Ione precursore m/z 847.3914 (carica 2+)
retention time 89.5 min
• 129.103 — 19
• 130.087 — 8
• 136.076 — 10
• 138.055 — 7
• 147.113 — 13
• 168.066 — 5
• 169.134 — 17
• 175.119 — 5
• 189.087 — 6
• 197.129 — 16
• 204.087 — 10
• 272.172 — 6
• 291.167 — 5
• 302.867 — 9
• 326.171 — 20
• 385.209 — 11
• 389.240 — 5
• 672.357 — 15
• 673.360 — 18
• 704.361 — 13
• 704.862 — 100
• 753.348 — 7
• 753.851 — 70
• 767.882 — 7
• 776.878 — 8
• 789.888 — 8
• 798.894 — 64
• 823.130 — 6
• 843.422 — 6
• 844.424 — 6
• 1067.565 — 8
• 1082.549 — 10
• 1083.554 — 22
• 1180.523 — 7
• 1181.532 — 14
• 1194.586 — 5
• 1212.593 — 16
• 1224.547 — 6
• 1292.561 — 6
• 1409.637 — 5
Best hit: TSPVEGLS[Phospho]GNPADLEK
Posterior probability: 0.90
PTMs: phosphorylation on S8 | Calculated monoisotopic mass: 1692.7608 Da | Precursor error: +4.4 ppm | Share of listed intensity explained: 21% | Bond coverage: 7 of 15 | Protein match: Plasma membrane calcium-transporting ATPase 4 (ATP2B4, P23634) | Position in protein: 60-75 | Measured neutral mass: 1692.768 Da
Fragment annotation:
129.10	y1-H2O
130.09	y1-NH3
147.11	y1
189.09	b2
385.21	b4
389.24	y3
672.36	y6
704.36	y14-H3PO4^2
753.35	y14^2
843.42	y8
844.42	y8+i
1082.55	y11-H3PO4
1180.52	y11

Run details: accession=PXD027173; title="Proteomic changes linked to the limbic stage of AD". The sample is from Homo sapiens. Sample details: material: brain tissue, entorhinal cortex; clinical group: Alzheimer's disease (Braak stage III-IV); extract: Fe(III)-IMAC phosphopeptide enrichment. The peptides result from digestion with trypsin. Acquisition: HCD on Q Exactive HF.